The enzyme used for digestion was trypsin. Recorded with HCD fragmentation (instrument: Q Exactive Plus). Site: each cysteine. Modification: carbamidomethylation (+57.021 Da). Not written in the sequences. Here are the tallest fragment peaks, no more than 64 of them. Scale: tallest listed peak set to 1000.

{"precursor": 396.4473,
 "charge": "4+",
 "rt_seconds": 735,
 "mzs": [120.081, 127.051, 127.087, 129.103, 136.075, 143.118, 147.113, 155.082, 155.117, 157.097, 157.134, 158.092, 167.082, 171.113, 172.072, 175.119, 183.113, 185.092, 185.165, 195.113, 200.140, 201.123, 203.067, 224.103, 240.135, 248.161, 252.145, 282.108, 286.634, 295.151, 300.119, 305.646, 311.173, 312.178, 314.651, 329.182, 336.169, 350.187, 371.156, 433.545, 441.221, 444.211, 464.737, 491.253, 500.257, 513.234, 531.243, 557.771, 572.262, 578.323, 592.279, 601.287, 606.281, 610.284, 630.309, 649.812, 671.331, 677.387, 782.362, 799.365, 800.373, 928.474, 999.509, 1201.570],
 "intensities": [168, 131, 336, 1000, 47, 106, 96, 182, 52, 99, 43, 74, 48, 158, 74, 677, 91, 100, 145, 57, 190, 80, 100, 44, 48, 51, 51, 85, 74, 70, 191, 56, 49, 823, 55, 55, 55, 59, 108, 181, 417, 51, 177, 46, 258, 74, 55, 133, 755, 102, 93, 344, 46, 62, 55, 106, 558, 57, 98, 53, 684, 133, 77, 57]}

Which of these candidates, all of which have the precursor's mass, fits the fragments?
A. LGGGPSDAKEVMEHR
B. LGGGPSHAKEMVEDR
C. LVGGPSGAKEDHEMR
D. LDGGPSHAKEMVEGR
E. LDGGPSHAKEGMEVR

A, peptide LGGGPSDAKEVMEHR. Count of matched b and y ions: 18 for A, 7 for B, 3 for C, 1 for D and 1 for E.

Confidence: 99%
Annotated peaks:
175.119,y1
312.178,y2
441.221,y3
572.262,y4
286.634,y4++
671.331,y5
336.169,y5++
800.373,y6
928.474,y7
464.737,y7++
999.509,y8
500.257,y8++
557.771,y9++
1201.570,y10
601.287,y10++
649.812,y11++
433.545,y11+++
171.113,b2
158.092,y1-NH3
295.151,y2-NH3
782.362,y6-H2O
491.253,y8-H2O++
592.279,y10-H2O++
143.118,a2
200.140,a3
127.087,GP-CO internal
155.082,GP internal
157.097,PS-CO internal
167.082,PS-H2O internal
172.072,GGG internal
185.092,PS internal
203.067,SD internal
282.108,PSD-H2O internal
300.119,PSD internal
311.173,AKE-H2O internal
329.182,AKE internal
371.156,PSDA internal
444.211,DAKE internal